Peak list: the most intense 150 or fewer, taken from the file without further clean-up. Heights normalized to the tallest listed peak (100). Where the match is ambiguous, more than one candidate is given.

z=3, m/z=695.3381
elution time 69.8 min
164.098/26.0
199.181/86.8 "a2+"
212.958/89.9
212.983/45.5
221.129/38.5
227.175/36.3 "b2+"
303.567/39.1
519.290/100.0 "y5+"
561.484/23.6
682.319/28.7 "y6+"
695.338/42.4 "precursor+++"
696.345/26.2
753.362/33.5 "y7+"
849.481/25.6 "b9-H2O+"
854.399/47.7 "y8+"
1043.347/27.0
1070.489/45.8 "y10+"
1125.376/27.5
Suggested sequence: IIGLDQVAGM[+15.9949]SETAM[+31.9898]PGAFK
Match confidence: 40%
Next best: n/a
Measured neutral mass: 2082.992 Da

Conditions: Organism of origin: Bos taurus. Experimental condition: strain: German Holstein; material: kidney cortex and medulla; medium: total mixed ration, 15% crude protein. Proteins were subjected to digestion with trypsin. Note that the instrument was Q Exactive HF.